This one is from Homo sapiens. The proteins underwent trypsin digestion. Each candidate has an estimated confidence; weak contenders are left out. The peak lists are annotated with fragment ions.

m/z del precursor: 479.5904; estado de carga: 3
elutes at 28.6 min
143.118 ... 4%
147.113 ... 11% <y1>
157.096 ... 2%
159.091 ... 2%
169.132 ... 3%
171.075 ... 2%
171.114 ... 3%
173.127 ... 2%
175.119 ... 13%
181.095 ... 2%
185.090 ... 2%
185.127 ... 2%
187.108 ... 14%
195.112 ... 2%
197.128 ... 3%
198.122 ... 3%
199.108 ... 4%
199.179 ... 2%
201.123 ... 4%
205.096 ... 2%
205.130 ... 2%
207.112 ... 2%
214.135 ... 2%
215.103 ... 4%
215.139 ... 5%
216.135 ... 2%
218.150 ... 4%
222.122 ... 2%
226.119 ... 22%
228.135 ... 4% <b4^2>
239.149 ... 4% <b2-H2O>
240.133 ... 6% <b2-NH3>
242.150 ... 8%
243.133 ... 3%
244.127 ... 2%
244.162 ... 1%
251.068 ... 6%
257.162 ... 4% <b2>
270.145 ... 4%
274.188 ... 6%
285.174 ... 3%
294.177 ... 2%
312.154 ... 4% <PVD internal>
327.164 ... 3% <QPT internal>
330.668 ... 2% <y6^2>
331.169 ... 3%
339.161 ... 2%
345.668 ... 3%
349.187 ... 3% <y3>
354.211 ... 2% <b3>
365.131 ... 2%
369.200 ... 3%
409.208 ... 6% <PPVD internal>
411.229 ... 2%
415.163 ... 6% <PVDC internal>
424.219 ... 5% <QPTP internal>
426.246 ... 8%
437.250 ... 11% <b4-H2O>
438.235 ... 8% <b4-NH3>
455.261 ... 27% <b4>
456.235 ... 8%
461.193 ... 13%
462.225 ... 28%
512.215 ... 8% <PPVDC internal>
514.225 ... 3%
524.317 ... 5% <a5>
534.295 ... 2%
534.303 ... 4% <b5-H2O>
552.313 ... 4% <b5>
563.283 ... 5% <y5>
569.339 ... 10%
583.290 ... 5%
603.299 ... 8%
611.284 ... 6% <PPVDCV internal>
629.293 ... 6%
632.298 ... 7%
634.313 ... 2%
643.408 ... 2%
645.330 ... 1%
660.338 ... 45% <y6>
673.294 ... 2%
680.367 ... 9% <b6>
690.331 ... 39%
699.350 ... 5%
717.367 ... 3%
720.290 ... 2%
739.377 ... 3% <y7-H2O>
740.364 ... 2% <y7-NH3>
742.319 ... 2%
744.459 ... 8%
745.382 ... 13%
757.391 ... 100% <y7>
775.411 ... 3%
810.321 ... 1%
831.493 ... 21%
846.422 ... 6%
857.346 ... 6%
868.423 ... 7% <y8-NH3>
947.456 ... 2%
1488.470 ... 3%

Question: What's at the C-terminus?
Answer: Lysine, i.e. K.

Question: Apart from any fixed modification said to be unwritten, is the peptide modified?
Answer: No reportable modification.

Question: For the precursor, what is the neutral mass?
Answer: 1435.749 Da, from (m/z − 1.00728) × 3.

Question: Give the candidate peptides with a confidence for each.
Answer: KQPTPQPPVDCVK
Estimated probability: 99%

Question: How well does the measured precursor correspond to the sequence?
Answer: 0.0 ppm, based on a calculated m/z of 479.5904.

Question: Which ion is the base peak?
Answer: The signal at m/z 757.391 corresponds to y7, namely the last 7 residues (PPVDCVK), charge 1+.

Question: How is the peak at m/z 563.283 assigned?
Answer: m/z 563.283: y5, the last 5 residues (VDCVK), charge 1+.

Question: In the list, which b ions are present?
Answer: b2, b3, b4, b5 and b6.